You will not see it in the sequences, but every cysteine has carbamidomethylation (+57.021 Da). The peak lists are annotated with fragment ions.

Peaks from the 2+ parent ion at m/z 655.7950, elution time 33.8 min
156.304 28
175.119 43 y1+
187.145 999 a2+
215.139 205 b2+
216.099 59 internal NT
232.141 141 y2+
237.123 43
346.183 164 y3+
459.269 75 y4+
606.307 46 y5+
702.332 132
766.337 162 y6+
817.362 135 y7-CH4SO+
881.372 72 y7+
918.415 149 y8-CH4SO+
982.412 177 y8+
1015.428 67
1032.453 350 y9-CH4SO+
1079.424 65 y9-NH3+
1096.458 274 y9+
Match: TLNTDCM(+15.99)INGR [very strong]
Precursor mass error: -0.0 ppm | Intensity explained: 92% | Bond coverage: 9 of 10 | Order not fixed by the main ion series: T1-L2

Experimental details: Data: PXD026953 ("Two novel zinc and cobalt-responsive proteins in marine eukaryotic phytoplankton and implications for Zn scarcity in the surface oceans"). The sample: organism: Thalassiosira pseudonana; strain: CCMP1335; material: whole cells; treatment: cobalt added (no zinc); time: log phase; medium: EDTA-buffered trace metal seawater medium. Proteolysis: trypsin. MS/MS acquired on Q Exactive.